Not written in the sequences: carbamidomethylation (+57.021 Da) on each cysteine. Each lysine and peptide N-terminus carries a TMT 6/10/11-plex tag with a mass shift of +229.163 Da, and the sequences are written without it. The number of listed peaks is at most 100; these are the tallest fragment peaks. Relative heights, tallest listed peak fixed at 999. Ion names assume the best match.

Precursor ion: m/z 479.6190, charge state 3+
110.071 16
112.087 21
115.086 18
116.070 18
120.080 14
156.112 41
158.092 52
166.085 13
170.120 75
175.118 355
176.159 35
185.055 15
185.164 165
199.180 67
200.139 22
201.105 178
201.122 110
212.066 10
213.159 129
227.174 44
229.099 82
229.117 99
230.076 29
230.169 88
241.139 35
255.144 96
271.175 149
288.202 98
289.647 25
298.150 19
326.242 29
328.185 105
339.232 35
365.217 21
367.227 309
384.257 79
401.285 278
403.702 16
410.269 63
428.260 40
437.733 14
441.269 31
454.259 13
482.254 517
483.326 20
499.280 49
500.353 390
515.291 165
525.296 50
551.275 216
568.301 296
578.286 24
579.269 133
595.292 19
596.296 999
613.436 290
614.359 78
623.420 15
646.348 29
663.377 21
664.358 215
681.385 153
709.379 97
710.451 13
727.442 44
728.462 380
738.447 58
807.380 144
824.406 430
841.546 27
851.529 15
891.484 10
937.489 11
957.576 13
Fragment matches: {"175.118": "y(1) +R", "288.202": "y(2) +I", "401.285": "y(3) +I", "500.353": "y(4) +V", "613.436": "y(5) +I", "728.462": "y(6) +D", "841.546": "y(7) +I", "367.227": "b(1) +H", "482.254": "b(2) +D", "596.296": "b(3) +N", "709.379": "b(4) +I", "824.406": "b(5) +D", "937.489": "b(6) +I", "158.092": "y(1)-17", "271.175": "y(2)-17", "384.257": "y(3)-17", "483.326": "y(4)-17", "710.451": "y(6)-18", "578.286": "b(3)-18", "579.269": "b(3)-17", "289.647": "b(3)-18^2", "807.380": "b(5)-17", "403.702": "b(5)-18^2", "339.232": "a(1)", "454.259": "a(2)", "568.301": "a(3)", "681.385": "a(4)", "185.164": "int IV-28", "199.180": "int II-28", "201.122": "int ID-28", "213.159": "int IV", "227.174": "int II", "229.117": "int ID", "230.076": "int DN", "326.242": "int IVI", "328.185": "int DIV", "441.269": "int IDIV", "110.071": "imm. H", "112.087": "imm. R-17", "230.169": "intact tag"}
Leading candidate: HDNIDIVIIR, secure
Modified residues: only the fixed ones
Molecular formula: C61[13C]4H110N17[15N]O18
Calculated mass: 1435.8350 Da
Error: +0.1 ppm
Share of listed intensity explained: 78%
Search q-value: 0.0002
Protein's organism: Nematostella vectensis
Neutral mass: 1435.835 Da
Stretches of unproven order: none

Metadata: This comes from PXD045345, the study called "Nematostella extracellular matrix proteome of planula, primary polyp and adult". This one is from Nematostella vectensis. Conditions of this sample: material: decellularized mesoglea (extracellular matrix). Enzyme used for proteolysis: trypsin. These spectra were measured on Q Exactive.